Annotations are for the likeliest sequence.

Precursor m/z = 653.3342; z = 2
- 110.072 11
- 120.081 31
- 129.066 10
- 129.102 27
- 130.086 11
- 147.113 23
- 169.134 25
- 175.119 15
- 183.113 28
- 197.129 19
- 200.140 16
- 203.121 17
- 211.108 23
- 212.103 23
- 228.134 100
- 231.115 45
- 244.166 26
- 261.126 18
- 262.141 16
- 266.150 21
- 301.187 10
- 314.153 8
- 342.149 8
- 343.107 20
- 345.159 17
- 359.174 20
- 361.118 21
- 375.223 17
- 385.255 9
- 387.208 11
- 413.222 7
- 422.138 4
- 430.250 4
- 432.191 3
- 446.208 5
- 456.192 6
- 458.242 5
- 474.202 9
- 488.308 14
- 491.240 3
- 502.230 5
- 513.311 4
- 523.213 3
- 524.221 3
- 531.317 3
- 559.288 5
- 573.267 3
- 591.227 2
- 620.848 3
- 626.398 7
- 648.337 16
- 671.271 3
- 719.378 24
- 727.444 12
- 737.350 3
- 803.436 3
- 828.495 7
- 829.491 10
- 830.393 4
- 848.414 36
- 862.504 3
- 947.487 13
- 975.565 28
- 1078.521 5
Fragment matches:
y1 +K	147.113
y2 +D	262.141
y3 +L	375.223
y4 +L	488.308
y5 +C(+57.02)	648.337
y6 +A	719.378
y7 +E	848.414
y8 +V	947.487
y9 +M	1078.521
b2 +LN	228.134
b3 +M	359.174
b4 +V	458.242
y1-H2O	129.102
y1-NH3	130.086
b2-NH3	211.108
b3-NH3	342.149
a2	200.140
a4	430.250
internal EAC(+57.02)-H2O	343.107
internal NMV	345.159
internal EAC(+57.02)	361.118
internal C(+57.02)LL	387.208
internal NMVE	474.202
internal C(+57.02)LLD	502.230
Candidate peptides:
1) LNMVEAC(+57.02)LLDK: 90%
Calculated monoisotopic mass: 1304.6468 Da
Explained intensity: 51%
Bonds covered: 9 of 10
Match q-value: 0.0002
Order not shown by the fragments: L1-N2

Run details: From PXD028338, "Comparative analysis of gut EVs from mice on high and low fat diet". The sample comes from Mus musculus. Sample details: material: small intestine-derived extracellular vesicles; treatment: high-fat diet; extract: ultracentrifugation and sucrose cushion EV pellet. enzyme=trypsin. Measurements were performed with Q Exactive HF as the instrument.